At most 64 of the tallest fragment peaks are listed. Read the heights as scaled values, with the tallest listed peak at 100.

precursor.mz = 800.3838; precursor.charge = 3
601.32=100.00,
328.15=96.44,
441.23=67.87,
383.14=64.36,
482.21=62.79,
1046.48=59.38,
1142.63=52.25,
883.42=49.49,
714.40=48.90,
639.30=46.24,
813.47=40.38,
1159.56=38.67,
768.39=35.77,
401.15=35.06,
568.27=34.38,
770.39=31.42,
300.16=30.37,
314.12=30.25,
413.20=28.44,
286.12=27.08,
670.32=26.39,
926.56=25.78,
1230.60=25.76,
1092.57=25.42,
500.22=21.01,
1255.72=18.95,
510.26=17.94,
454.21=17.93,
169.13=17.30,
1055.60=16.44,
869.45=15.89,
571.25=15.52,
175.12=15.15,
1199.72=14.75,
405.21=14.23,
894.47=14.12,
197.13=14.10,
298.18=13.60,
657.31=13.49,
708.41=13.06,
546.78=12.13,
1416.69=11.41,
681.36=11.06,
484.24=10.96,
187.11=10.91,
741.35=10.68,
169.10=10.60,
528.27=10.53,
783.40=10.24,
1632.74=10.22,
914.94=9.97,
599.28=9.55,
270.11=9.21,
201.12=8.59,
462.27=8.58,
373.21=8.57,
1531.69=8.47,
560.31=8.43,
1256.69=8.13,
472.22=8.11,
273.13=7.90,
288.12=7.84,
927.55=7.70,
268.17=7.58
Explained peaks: y1 = 175.12, internal-VAP = 268.17, a3 = 286.12, internal-PVT = 298.18, b3 = 314.12, b4-H2O = 383.14, b4 = 401.15, y3 = 405.21, internal-PVTD = 413.20, a5 = 472.22, b5-H2O = 482.21, b5 = 500.22, y4 = 568.27, b6 = 571.25, internal-PVTDW = 599.28, internal-PVTDWA = 670.32, y5 = 681.36, y6 = 768.39, y7 = 883.42, y15++ = 914.94, y8 = 1046.48, y9 = 1159.56, y10 = 1230.60, y11 = 1416.69
Best candidate: C(+39.99)GISVAPVTDWALYDSIYTER (prob. 40%)
Measured neutral mass: 2398.130 Da

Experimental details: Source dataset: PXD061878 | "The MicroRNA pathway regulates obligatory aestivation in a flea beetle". The analysed material came from Psylliodes chrysocephalus. Whole bodies of four females pooled, urea/thiourea extraction, chloroform/methanol precipitation, trypsin digestion in RapiGest, C18 StageTip cleanup; nano-LC reversed phase on Q Exactive HF, data-dependent top-10 HCD, label-free quantification in MaxQuant. Sample details: material: whole body, adult females (pool of 4). Proteolysis: trypsin. These are HCD spectra.